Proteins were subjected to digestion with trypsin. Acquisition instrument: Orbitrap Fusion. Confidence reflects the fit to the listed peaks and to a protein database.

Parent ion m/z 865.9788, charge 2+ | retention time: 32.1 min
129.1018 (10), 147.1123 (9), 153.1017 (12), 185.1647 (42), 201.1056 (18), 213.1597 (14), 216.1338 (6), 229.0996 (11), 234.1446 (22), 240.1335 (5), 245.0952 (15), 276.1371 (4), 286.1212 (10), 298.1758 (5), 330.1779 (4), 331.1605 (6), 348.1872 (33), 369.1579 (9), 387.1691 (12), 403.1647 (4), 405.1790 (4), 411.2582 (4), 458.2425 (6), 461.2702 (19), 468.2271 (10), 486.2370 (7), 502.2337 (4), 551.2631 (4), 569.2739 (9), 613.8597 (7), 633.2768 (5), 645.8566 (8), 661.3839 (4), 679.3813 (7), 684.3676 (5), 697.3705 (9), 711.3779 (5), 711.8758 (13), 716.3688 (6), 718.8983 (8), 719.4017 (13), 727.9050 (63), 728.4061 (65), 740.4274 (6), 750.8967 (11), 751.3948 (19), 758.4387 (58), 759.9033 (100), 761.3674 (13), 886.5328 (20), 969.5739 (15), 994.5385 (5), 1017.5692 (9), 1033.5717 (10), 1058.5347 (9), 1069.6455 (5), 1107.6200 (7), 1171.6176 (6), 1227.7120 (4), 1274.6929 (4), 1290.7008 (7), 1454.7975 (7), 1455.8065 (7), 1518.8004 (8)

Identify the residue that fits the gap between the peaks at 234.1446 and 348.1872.
Subtraction gives 114.0426, which matches the residue mass of asparagine (N) (114.0429).

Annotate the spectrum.
m/z 759.9033: y14^2+
m/z 728.4061: y14-CH4SO^2+ isotope
m/z 727.9050: y14-CH4SO^2+
m/z 758.4387: y7
m/z 185.1647: a2
m/z 348.1872: y3
m/z 234.1446: y2
m/z 886.5328: y8
m/z 751.3948: y14-NH3^2+
m/z 461.2702: y4
m/z 201.1056: internal PM-CO
m/z 969.5739: y9-CH4SO
m/z 213.1597: b2
m/z 387.1691: internal PMGT
m/z 750.8967: y14-H2O^2+
m/z 229.0996: internal PM
m/z 1033.5717: y9
m/z 129.1018: y1-H2O
m/z 286.1212: internal PMG
m/z 147.1123: y1
m/z 645.8566: y12^2+
m/z 1518.8004: y14
m/z 679.3813: y13-CH4SO^2+
m/z 1455.8065: y14-CH4SO isotope
m/z 486.2370: internal PMGTV
m/z 1290.7008: y12
m/z 1454.7975: y14-CH4SO
m/z 613.8597: y12-CH4SO^2+
m/z 740.4274: y7-H2O
m/z 331.1605: y3-NH3
m/z 216.1338: y2-H2O
m/z 298.1758: internal PSI
m/z 711.3779: y13^2+
m/z 633.2768: internal PMGTVM(+15.99)
m/z 330.1779: y3-H2O
m/z 661.3839: y6
m/z 405.1790: internal GTVM(+15.99)
m/z 411.2582: internal PSII
m/z 276.1371: internal M(+15.99)K

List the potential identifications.
IVPMGTVM(+15.99)KPSIINSK
Probability: 95%
Other possibilities: none in contention

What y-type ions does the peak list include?
y1, y2, y3, y4, y6, y7, y8, y9, y12, y13 and y14.

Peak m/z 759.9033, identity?
m/z 759.9033 is due to y14^2+, that is, the last 14 residues (PMGTVMKPSIINSK), charge 2+.

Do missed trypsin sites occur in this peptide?
Missed cleavages: none.

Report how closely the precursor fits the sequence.
The deviation from the calculated m/z of 865.9808 is -2.3 ppm.